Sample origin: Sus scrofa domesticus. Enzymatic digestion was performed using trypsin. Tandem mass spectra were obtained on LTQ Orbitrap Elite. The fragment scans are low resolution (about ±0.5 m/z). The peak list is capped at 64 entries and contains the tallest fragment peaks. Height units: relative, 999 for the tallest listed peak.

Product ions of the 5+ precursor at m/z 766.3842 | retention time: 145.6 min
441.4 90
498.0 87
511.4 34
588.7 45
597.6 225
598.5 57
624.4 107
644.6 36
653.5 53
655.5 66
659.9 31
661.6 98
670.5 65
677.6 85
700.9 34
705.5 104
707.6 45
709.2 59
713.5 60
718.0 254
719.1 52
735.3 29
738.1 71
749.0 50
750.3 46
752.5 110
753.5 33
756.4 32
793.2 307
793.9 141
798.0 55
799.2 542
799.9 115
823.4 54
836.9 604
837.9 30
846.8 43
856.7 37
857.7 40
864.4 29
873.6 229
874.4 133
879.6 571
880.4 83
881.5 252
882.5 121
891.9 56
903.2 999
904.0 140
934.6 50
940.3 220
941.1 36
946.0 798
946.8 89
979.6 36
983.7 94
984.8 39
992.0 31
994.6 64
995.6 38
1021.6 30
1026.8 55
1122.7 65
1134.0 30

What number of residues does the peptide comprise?
33 residues long.

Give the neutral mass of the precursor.
That works out to 3826.885 Da: (m/z − 1.00728) × 5.

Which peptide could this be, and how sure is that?
  HDEEIQELQAQIQEQHVQIDMDVSKPDLTAALR [very strong, 99%]

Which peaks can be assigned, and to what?
m/z 644.6: y6+
m/z 856.7: y8+
m/z 799.2: y21+++
m/z 879.6: y23+++
m/z 903.2: y24+++
m/z 946.0: y25+++
m/z 511.4: b4+
m/z 624.4: b5+
m/z 752.5: b6+
m/z 881.5: b7+
m/z 441.4: b7++
m/z 994.6: b8+
m/z 498.0: b8++
m/z 1122.7: b9+
m/z 597.6: b10++
m/z 661.6: b11++
m/z 718.0: b12++
m/z 864.4: b7-NH3+
m/z 753.5: b6+ isotope
m/z 882.5: b7+ isotope
m/z 995.6: b8+ isotope

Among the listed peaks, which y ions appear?
y6, y8, y21, y23, y24 and y25.

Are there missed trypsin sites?
There are none.